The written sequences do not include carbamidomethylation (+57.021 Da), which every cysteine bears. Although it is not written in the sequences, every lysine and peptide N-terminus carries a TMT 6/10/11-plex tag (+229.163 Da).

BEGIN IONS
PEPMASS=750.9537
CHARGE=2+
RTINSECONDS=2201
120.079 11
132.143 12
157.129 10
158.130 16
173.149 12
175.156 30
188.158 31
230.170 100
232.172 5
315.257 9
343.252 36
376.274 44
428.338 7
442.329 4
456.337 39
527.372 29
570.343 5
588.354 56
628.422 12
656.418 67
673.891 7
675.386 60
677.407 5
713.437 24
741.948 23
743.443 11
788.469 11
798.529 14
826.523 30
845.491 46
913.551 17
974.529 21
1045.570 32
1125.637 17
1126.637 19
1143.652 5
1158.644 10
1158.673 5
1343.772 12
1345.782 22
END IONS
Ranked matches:
* LIAEGISPDK	99%
Modified residues: only the fixed ones
Theoretical neutral mass: 1499.8965 Da
Share of listed intensity explained: 79%
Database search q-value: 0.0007
Measured neutral mass: 1499.893 Da
Residues the ladder does not order: P8-D9
Labelled peaks: whole tag at 230.17; b4 at 656.42; y4 at 675.39; y3 at 588.35; y6 at 845.49; y1 at 376.27; b2 at 456.34; b1 at 343.25; y8 at 1045.57; b6 at 826.52; b3 at 527.37; b5 at 713.44; prec-H2O^2 at 741.95; y7 at 974.53; b9 13C at 1126.64; b9 at 1125.64; b7 at 913.55; a6 at 798.53; a4 at 628.42; y5 at 788.47; y9 at 1158.64; a1 at 315.26; a2 at 428.34; y3-H2O at 570.34

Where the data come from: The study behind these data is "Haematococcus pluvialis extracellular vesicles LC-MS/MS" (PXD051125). The sample: organism: Haematococcus pluvialis; material: extracellular vesicles from culture medium; treatment: high light (350 µmol/m2/s) and sodium acetate (45 mM) stress; extract: exosome protein extraction kit, tryptic peptides; method: TMT labelling, HPLC fractionation, LC-MS/MS. Cleaved with trypsin.